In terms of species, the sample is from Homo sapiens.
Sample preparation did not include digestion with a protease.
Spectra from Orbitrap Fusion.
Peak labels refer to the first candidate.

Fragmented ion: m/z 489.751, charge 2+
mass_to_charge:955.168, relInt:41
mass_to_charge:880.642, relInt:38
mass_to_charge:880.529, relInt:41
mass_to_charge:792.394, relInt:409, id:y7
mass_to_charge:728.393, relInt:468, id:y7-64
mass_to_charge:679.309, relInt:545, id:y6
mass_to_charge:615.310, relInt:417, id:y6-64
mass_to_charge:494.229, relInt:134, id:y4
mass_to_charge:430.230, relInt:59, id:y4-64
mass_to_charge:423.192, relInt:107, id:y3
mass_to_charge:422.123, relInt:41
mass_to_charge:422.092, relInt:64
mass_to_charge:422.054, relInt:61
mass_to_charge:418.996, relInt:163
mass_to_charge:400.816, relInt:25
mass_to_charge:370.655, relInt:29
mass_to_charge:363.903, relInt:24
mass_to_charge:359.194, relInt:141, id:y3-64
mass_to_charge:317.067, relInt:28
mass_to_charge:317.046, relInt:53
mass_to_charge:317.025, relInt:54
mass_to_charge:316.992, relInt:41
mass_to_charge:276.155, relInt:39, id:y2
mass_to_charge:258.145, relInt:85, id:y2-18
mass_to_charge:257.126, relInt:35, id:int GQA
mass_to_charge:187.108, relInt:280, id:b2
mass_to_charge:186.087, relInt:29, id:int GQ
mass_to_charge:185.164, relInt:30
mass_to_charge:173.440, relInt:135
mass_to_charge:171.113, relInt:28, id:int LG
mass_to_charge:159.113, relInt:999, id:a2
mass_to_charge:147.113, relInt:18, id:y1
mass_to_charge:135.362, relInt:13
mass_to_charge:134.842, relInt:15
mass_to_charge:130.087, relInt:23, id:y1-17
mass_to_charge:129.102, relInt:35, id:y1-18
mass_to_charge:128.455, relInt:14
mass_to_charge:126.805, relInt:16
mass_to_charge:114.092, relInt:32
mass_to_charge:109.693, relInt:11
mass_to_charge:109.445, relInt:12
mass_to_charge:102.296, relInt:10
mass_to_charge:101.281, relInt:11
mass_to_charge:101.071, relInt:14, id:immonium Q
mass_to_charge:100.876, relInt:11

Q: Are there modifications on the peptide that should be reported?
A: Affirmative: oxidation on M7.

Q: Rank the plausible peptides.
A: SVLGQAM(+15.99)EK
Estimated probability: 99%

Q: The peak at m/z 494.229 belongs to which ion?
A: m/z 494.229 is y4: the last 4 residues (AMEK), charge 1+.

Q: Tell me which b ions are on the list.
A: b2.